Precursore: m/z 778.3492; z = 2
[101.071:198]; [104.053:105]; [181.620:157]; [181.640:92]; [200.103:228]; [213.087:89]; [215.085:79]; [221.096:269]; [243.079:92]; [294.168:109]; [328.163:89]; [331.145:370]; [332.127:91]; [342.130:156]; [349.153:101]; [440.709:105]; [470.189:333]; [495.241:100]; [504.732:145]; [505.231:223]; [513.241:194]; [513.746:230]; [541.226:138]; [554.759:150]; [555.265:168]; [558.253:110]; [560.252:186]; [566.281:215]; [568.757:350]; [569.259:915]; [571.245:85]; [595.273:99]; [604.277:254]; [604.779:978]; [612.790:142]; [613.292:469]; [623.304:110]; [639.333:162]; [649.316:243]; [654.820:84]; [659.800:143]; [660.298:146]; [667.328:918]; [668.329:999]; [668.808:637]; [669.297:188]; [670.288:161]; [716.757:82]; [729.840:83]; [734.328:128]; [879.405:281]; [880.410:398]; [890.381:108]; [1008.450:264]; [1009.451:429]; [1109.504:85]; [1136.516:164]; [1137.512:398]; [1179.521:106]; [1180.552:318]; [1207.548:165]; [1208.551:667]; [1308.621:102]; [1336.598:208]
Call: RHNSATPDEQAQMA - very strong
Monoisotopic mass: 1554.6845 Da | Precursor error: -0.4 ppm | Matched intensity: 36% | Bond coverage: 9 of 13 | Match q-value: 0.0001
Matched peaks: imm Q (101.07) | imm M (104.05) | y2 (221.10) | b2 (294.17) | QAQ internal (328.16) | y3-H2O (331.15) | y3-NH3 (332.13) | PDE internal (342.13) | y3 (349.15) | PDEQ internal (470.19) | b4 (495.24) | b9^2 (504.73) | PDEQA internal (541.23) | b5 (566.28) | b10^2 (568.76) | b11-H2O^2 (595.27) | b11^2 (604.28) | a6 (639.33) | b6-H2O (649.32) | b12-NH3^2 (659.80) | b12-NH3^2 iso1 (660.30) | b6 (667.33) | b8 (879.41) | b9 (1008.45) | b10 (1136.52) | b11 (1207.55)

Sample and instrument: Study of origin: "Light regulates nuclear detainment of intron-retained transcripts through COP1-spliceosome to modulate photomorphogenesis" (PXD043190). The sample originates from Arabidopsis thaliana. Experimental condition: genotype: DCS1 overexpression (YFP tag); treatment: immunoprecipitation bait DCS1 (YFP tag). The peptides result from digestion with trypsin. Acquisition: HCD on Orbitrap Fusion.